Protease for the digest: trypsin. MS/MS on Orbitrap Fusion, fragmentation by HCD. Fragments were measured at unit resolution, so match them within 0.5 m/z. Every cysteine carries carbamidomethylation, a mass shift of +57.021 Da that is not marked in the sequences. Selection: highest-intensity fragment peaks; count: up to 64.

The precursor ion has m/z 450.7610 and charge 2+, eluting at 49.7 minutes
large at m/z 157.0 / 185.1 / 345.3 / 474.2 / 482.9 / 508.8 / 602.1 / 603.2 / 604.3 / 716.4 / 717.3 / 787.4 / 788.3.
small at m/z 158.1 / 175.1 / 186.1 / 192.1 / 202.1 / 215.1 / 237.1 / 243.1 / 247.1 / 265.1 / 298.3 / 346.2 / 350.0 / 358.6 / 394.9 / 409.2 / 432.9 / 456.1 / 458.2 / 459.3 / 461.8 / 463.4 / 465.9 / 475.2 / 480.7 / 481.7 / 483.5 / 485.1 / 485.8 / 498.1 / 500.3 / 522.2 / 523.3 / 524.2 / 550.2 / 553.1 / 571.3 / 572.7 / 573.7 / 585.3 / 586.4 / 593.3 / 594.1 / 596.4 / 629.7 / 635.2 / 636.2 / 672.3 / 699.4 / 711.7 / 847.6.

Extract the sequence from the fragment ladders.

With a charge of 2+, the precursor at m/z 450.7610 amounts to 899.507 Da as a neutral molecule.

y series, C-terminal end first, starting from the mass of water plus a proton (19.018):
y1 175.1: +156.1 = R
y3 345.3: +170.2 = a gap that could be A + V, or G + L/I
y4 474.2: +128.9 = E
y5 603.2: +129.0 = E
y6 716.4: +113.2 = L/I
y7 787.4: +71.0 = A
Gap between the last y ion and the whole peptide (MH+): 113.1 = L/I

b series read N-terminus first; origin at a proton (1.007):
b2 185.1: +184.1 = a gap that could be A + L/I, or P + S
b3 298.3: +113.2 = L/I

These steps get as far as LALEE[170.2 Da]R, leaving the gaps open. L stands for leucine or isoleucine, which have the same mass.

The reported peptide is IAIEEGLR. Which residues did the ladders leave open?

GL weighs 170.106, for the gap of 170.2.
Its calculated mass is 899.508 Da, and the precursor gives 899.507.

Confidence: 0.99
Annotated peaks:
- 157.0: a2+ or y1-H2O+
- 175.1: y1+
- 185.1: b2+
- 298.3: b3+
- 345.3: y3+
- 358.6: y6++
- 409.2: b4-H2O+
- 474.2: y4+
- 475.2: y4+ isotope
- 585.3: y5-H2O+ or a6+
- 603.2: y5+
- 604.3: y5+ isotope
- 699.4: y6-NH3+
- 716.4: y6+
- 717.3: y6+ isotope
- 787.4: y7+
- 788.3: y7+ isotope